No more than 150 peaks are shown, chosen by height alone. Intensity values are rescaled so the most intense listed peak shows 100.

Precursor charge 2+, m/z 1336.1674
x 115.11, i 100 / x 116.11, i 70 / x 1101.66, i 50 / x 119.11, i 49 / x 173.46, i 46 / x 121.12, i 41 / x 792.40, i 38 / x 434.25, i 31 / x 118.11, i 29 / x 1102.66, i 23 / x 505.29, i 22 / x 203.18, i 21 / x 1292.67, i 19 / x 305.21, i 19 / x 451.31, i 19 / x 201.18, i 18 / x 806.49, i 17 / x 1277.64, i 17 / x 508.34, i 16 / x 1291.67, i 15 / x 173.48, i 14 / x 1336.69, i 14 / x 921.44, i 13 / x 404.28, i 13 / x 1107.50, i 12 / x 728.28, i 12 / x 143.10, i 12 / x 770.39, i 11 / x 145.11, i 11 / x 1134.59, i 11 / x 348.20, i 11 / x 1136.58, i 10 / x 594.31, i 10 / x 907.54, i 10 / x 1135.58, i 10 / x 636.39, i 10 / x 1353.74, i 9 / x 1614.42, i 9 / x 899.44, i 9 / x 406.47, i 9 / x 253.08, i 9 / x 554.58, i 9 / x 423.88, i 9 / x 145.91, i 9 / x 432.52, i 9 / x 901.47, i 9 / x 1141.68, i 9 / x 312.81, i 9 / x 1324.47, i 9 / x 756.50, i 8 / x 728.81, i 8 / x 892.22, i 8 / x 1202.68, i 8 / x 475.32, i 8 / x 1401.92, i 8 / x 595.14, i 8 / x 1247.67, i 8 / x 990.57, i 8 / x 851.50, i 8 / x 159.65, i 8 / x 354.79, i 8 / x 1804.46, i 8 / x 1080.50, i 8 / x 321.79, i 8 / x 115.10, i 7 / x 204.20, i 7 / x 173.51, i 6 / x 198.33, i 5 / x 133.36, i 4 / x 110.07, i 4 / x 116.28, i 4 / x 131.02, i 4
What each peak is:
y1: 451.31
y2: 508.34
y3: 636.39
y5: 806.49
y6: 907.54
y8: 1101.66
y9: 1202.68
b1: 434.25
b2: 505.29
b5: 792.40
b6: 921.44
b7: 1107.50
tag ion: 305.21
reporter ion: 115.11
reporter ion: 116.11
reporter ion: 118.11
reporter ion: 119.11
reporter ion: 121.12
y8 M+1: 1102.66
Proposed peptides:
1. [iTRAQ8plex]-EATADEWTTC[Carbamidomethyl]TPPTGLQGK[iTRAQ8plex] [99%]
Calculated mass: 2670.3421 Da | Matched intensity: 52% | Observed mass: 2670.320 Da

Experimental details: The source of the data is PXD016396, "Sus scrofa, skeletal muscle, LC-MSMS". Material from Sus scrofa domesticus was analysed. Sample conditions: run type: fraction series; strain: Duroc x Landrace x Large White crossbred; material: longissimus dorsi skeletal muscle; multiplexed diets: control (1.31% lysine), lysine deficiency (0.83% lysine), lysine rescue, pooled reference; fraction: 10. Peptides were produced with trypsin as the protease. The peptide ions were fragmented by HCD; the mass spectrometer was Orbitrap Fusion.